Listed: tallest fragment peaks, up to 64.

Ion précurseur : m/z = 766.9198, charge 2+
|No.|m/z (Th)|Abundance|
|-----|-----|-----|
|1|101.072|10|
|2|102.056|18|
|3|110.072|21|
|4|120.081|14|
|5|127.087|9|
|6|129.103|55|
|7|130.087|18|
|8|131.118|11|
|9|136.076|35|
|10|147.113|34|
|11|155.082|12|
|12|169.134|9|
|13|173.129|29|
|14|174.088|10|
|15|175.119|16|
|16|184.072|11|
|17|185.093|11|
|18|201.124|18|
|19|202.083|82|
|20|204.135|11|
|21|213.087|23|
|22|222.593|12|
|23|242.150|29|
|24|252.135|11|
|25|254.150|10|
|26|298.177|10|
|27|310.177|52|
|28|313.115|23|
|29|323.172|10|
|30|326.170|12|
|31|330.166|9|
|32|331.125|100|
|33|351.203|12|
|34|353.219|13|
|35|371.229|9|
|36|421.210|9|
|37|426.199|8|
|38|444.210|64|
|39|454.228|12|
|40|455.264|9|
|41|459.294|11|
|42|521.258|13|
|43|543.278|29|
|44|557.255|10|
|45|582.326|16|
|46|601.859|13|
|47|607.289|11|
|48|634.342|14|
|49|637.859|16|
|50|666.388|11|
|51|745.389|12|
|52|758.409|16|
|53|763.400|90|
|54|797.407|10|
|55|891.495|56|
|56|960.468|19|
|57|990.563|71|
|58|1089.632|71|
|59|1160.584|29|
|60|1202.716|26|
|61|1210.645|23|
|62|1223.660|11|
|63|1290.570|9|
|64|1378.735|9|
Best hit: NSEIVVKPNLEYK, 99%
PTMs: none
Chemical formula: C69H113N17O22
Calculated mass: 1531.8246 Da
Mass error: +0.3 ppm
Backbone bonds with an ion: 8 of 12
Species: Homo sapiens
Measured neutral mass: 1531.825 Da
Order taken from the database: N1-S2, P8-E11
Labelled peaks:
147.113 → y1 +K
310.177 → y2 +Y
763.400 → y6
891.495 → y7 +K
990.563 → y8 +V
1089.632 → y9 +V
1202.716 → y10 +I
601.859 → y10++
666.388 → y11++ +E
202.083 → b2 +NS
331.125 → b3 +E
444.210 → b4 +I
543.278 → b5 +V
1223.660 → b11
129.103 → y1-H2O
130.087 → y1-NH3
421.210 → y3-H2O
745.389 → y6-H2O
184.072 → b2-H2O
313.115 → b3-H2O
426.199 → b4-H2O
174.088 → a2
758.409 → parent-NH3++
330.166 → internal-SEI
454.228 → internal-PNLE
102.056 → imm(E)
136.076 → imm(Y)

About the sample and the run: Sample: Homo sapiens. Sample conditions: material: bladder tissue; method: LC-MS/MS, Q Exactive HF. Cleaved with trypsin. MS2 fragmentation method: HCD.